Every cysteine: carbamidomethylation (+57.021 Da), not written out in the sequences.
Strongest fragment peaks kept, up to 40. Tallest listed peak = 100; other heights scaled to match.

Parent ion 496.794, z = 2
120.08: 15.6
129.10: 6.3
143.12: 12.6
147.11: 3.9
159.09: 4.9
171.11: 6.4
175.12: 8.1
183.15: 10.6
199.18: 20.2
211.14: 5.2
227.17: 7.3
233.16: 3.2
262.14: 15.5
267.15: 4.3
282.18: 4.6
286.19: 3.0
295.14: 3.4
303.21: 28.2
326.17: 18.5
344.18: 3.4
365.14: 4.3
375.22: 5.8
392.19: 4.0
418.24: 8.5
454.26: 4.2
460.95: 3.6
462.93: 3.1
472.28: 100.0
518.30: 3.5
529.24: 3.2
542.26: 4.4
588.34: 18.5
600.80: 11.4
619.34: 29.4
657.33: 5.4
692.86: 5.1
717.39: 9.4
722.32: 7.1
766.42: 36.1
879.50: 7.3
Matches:
  LLFFPLDK (prob. 0.99)
Elemental formula: C51H77N9O11
Cleavages seen: 7 of 7
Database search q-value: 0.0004
Protein: non-specific serine/threonine protein kinase (PPAR00522_LOCUS4740, A0A7S0YC35)
Location: 229-236
Measured neutral mass: 991.573 Da
Peak assignments:
120.08: 15.6 "immonium F"
129.10: 6.3 "y1-H2O"
143.12: 12.6 "unassigned"
147.11: 3.9 "y1"
159.09: 4.9 "unassigned"
171.11: 6.4 "unassigned"
175.12: 8.1 "unassigned"
183.15: 10.6 "internal-PL-CO"
199.18: 20.2 "a2"
211.14: 5.2 "internal-PL"
227.17: 7.3 "b2"
233.16: 3.2 "unassigned"
262.14: 15.5 "y2"
267.15: 4.3 "internal-FF-CO"
282.18: 4.6 "unassigned"
286.19: 3.0 "unassigned"
295.14: 3.4 "internal-FF"
303.21: 28.2 "unassigned"
326.17: 18.5 "internal-PLD"
344.18: 3.4 "unassigned"
365.14: 4.3 "unassigned"
375.22: 5.8 "y3"
392.19: 4.0 "unassigned"
418.24: 8.5 "unassigned"
454.26: 4.2 "y4-H2O"
460.95: 3.6 "unassigned"
462.93: 3.1 "unassigned"
472.28: 100.0 "y4"
518.30: 3.5 "unassigned"
529.24: 3.2 "unassigned"
542.26: 4.4 "unassigned"
588.34: 18.5 "unassigned"
600.80: 11.4 "unassigned"
619.34: 29.4 "y5"
657.33: 5.4 "unassigned"
692.86: 5.1 "unassigned"
717.39: 9.4 "unassigned"
722.32: 7.1 "unassigned"
766.42: 36.1 "unassigned"
879.50: 7.3 "y7"

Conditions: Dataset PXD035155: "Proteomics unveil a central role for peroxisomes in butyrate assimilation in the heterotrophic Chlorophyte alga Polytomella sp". Sample: Polytomella sp. SAG 198.80. Conditions of this sample: strain: SAG 198.80; material: cells; medium: HAP medium with acetate (1 gC/L); time: exponential growth phase. The peptides come from proteins digested with trypsin. Spectrometer: Q Exactive HF.